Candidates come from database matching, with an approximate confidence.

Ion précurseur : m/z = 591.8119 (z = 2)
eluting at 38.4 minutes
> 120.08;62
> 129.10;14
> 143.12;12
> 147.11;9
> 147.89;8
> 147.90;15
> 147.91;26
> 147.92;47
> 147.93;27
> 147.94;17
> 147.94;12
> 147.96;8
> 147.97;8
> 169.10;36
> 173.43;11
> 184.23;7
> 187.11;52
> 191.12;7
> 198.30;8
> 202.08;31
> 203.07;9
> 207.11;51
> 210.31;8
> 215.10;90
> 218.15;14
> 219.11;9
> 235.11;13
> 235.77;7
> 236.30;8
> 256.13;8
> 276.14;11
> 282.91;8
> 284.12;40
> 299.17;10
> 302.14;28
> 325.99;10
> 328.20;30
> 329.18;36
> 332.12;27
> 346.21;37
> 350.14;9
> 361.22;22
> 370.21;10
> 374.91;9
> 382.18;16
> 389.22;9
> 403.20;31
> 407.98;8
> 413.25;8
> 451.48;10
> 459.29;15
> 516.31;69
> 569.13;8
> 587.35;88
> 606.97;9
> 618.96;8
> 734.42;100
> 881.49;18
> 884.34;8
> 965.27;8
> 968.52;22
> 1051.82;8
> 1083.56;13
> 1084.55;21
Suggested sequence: VDSFFAGIQAK
Confidence in the match: very high, 99%
Close rivals: none
Elemental formula: C55H83N13O16
Calculated monoisotopic mass: 1181.6081 Da
Precursor mass error: +1.0 ppm
Cleavages seen: 10 of 10
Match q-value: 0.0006
Annotated peaks: [(734.42, "y7"), (215.10, "b2"), (587.35, "y6"), (516.31, "y5"), (120.08, "F immonium"), (187.11, "a2"), (207.11, "SF-CO internal"), (284.12, "b3-H2O"), (346.21, "y3"), (329.18, "y3-NH3"), (328.20, "y3-H2O"), (302.14, "b3"), (332.12, "DSF-H2O internal"), (968.52, "y9"), (881.49, "y8"), (382.18, "SFF internal"), (459.29, "y4"), (218.15, "y2"), (129.10, "y1-H2O"), (1083.56, "y10"), (235.11, "SF internal"), (276.14, "FAG internal"), (370.21, "AGIQ internal"), (299.17, "GIQ internal"), (350.14, "DSF internal"), (219.11, "FA internal"), (147.11, "y1"), (389.22, "FAGI internal"), (203.07, "DS internal"), (191.12, "FA-CO internal")]

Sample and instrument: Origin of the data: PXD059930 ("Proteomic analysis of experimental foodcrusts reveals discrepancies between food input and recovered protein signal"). Proteins were subjected to digestion with trypsin. The instrument was Orbitrap Fusion, and the fragmentation method was HCD.